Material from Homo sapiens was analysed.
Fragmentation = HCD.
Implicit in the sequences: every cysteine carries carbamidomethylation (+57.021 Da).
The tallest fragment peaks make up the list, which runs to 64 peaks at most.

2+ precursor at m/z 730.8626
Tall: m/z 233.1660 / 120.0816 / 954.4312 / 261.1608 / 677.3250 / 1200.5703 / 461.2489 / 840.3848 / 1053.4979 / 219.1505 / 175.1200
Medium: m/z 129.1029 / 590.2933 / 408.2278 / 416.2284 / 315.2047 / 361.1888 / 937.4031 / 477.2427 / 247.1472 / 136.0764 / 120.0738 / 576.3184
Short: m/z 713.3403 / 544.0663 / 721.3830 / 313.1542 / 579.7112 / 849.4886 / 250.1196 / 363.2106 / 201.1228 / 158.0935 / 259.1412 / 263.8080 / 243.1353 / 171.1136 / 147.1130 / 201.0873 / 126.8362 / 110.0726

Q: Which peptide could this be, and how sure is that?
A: FIFVNYSEGQTR (high, 99%)

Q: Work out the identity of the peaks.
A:
233.1660: a2
120.0816: Imm-F
954.4312: y8
261.1608: b2
677.3250: y6
1200.5703: y10
461.2489: y4
840.3848: y7
1053.4979: y9
219.1505: internal FV-28
175.1200: y1
590.2933: y5
408.2278: b3
361.1888: internal FVN
937.4031: y8-17
247.1472: internal FV
136.0764: Imm-Y
158.0935: y1-17
259.1412: y2-17

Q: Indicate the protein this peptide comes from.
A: WD repeat and FYVE domain-containing protein 3 (WDFY3, Q8IZQ1), residues 3346 to 3357.